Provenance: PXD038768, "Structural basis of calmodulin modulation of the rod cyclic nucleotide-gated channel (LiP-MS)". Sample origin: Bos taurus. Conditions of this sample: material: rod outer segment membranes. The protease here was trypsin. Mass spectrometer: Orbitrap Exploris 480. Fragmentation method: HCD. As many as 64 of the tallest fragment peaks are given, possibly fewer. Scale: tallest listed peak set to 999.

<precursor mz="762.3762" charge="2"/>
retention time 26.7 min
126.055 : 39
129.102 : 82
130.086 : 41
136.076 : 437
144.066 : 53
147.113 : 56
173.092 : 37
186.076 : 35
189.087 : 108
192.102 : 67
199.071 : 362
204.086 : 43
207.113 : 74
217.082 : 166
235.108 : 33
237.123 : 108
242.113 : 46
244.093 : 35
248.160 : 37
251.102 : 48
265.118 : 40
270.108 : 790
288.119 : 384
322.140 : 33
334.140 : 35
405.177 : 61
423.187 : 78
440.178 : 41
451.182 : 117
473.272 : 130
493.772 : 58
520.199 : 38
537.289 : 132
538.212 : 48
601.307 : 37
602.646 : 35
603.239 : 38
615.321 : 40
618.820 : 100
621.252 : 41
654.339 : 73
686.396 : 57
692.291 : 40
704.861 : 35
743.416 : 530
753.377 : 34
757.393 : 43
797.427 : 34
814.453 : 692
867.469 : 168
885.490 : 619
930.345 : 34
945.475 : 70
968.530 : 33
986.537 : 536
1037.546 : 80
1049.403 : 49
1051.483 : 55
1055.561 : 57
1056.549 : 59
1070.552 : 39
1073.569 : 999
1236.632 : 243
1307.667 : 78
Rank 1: DTAYSTAAGGRPGATK
Confidence: very high, 99%
Modifications: none; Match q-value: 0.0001; Organism: Bos taurus; Neutral mass: 1522.738 Da
Fragment assignments: 129.102 y1-H2O; 130.086 y1-NH3; 136.076 immonium Y; 147.113 y1; 173.092 int TA; 189.087 a2; 199.071 b2-H2O; 207.113 int AY-CO; 217.082 b2; 235.108 int AY; 248.160 y2; 251.102 int YS; 270.108 b3-H2O; 288.119 b3; 322.140 int AYS; 423.187 a4; 451.182 b4; 473.272 y5; 493.772 y11^2; 520.199 b5-H2O; 537.289 y12^2; 538.212 b5; 618.820 y13^2; 621.252 b6-H2O; 654.339 y14^2; 686.396 y7; 692.291 b7-H2O; 704.861 y15^2; 743.416 y8; 753.377 precursor-H2O^2; 797.427 y9-NH3; 814.453 y9; 885.490 y10; 968.530 y11-H2O; 986.537 y11; 1051.483 b11; 1055.561 y12-H2O; 1056.549 y12-NH3; 1073.569 y12; 1236.632 y13; 1307.667 y14